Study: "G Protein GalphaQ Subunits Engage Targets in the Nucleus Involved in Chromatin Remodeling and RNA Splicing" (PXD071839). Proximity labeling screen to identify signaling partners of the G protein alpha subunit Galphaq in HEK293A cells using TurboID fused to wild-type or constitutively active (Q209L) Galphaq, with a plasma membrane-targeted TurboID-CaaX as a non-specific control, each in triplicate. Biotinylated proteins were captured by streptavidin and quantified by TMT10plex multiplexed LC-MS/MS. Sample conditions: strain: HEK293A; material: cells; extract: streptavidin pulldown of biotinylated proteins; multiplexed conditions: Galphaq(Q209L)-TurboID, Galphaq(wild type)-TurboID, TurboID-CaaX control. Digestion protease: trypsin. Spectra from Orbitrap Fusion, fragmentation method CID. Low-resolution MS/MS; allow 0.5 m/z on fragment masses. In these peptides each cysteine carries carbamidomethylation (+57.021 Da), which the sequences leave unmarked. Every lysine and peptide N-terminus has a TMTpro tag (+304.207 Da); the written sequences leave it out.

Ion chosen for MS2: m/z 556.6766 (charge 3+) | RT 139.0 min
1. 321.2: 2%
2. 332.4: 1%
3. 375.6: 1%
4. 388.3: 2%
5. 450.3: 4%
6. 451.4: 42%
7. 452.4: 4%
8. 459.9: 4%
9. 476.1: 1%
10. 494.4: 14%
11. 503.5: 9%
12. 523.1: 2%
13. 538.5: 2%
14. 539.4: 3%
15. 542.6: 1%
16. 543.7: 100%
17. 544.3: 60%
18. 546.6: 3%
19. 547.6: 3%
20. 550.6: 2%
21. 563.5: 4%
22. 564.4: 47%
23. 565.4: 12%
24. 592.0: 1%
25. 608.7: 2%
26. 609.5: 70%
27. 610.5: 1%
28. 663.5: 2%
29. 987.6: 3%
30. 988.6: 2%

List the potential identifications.
LEEELSVLK
Estimated confidence: 0.99
Lower-ranked matches: none

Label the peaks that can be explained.
451.4,y1+
452.4,y1+ isotope
459.9,b5++
494.4,b6-H2O++
503.5,b6++
543.7,b7-H2O++
564.4,y2+
565.4,y2+ isotope
609.5,b8++
663.5,y3+
987.6,b6-H2O+
988.6,b6-H2O+ isotope

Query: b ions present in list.
b5, b6 and b8.

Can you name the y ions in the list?
y1, y2 and y3.

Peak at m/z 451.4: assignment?
It is y1+ at m/z 451.4: the last residue (K), charge 1+.